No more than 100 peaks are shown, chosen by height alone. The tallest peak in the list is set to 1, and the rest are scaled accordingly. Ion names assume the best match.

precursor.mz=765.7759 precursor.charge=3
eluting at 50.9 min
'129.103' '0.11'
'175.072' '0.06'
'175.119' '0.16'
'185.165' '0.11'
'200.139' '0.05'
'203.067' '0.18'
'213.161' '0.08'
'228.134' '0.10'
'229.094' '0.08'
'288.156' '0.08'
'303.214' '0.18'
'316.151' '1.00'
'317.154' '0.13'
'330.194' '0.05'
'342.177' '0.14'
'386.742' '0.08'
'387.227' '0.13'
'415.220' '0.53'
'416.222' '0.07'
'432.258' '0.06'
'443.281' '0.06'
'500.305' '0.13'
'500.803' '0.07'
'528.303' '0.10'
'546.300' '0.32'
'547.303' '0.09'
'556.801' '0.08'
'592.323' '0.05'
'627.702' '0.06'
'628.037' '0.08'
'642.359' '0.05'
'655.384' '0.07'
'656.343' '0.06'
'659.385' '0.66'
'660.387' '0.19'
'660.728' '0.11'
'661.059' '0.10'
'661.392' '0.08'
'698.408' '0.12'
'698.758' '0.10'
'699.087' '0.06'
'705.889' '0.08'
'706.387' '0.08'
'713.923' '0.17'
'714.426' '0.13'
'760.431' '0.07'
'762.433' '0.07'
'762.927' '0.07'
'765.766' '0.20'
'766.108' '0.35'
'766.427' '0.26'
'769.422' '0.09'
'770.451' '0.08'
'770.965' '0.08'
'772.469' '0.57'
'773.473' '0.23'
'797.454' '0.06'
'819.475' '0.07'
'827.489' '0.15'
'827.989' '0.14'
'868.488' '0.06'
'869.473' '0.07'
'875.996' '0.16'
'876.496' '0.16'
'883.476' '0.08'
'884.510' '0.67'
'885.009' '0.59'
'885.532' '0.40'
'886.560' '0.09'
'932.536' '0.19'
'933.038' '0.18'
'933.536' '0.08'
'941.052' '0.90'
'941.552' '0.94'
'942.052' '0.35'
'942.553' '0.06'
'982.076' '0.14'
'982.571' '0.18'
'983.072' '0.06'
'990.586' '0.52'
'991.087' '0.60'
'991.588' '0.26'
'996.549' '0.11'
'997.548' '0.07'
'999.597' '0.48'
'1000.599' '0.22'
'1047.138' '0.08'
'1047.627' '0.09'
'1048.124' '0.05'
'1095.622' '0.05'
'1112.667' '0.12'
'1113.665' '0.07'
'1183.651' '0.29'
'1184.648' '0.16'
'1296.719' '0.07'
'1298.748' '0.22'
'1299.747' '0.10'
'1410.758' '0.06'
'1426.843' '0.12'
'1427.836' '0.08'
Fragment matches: 175.07 (a2), 175.12 (y1), 185.17 (int(IV-CO)), 200.14 (int(IN-CO)), 203.07 (b2), 213.16 (int(IV)), 228.13 (int(IN)), 229.09 (int(NN)), 288.16 (a3), 303.21 (y2), 316.15 (b3), 317.15 (b3 M+1), 330.19 (y5++), 342.18 (int(INN)), 386.74 (y6++), 387.23 (a4), 415.22 (b4), 416.22 (b4 M+1), 432.26 (y3), 443.28 (y7++), 500.31 (y8++), 500.80 (y8++ M+1), 528.30 (b5), 546.30 (y4), 547.30 (y4 M+1), 556.80 (b10++), 592.32 (b11++), 642.36 (y5-NH3), 659.39 (y5), 660.39 (y5 M+1), 660.73 (y17+++), 661.06 (y17+++ M+1), 661.39 (y17+++ M+2), 705.89 (b13++), 706.39 (b13++ M+1), 713.92 (y12++), 714.43 (y12++ M+1), 762.43 (b14++), 772.47 (y6), 773.47 (y6 M+1), 827.49 (y14++), 827.99 (y14++ M+1), 869.47 (b8), 876.00 (y15-NH3++), 876.50 (y15-NH3++ M+1), 884.51 (y15++), 885.01 (y15++ M+1), 932.54 (b17++), 933.04 (b17++ M+1), 933.54 (b17++ M+2), 941.05 (y16++), 941.55 (y16++ M+1), 942.05 (y16++ M+2), 942.55 (y16++ M+3), 982.08 (y17-NH3++), 982.57 (y17-NH3++ M+1), 983.07 (y17-NH3++ M+2), 990.59 (y17++), 991.09 (y17++ M+1), 991.59 (y17++ M+2), 999.60 (y8), 1000.60 (y8 M+1), 1047.14 (y18++), 1296.72 (b12), 1298.75 (y11), 1299.75 (y11 M+1), 1410.76 (b13), 1426.84 (y12), 1427.84 (y12 M+1)
Peptide: SDIVINNIKDAINLLLNEKR - 0.99
Formula: C100H175N29O32
Precursor mass error: +4.4 ppm
Bond coverage: 17 of 19
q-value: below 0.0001
Observed mass: 2294.306 Da

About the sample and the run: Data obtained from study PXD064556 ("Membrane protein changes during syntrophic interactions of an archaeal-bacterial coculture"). The study covers Nitratidesulfovibrio vulgaris str. Hildenborough and Methanococcus maripaludis S2. Sample details: treatment: monoculture; material: whole cells; medium: CCMA medium, anaerobic, 37 °C; time: stationary phase. Digestion of the proteins employed trypsin. Data were collected with HCD fragmentation on Orbitrap Exploris 480.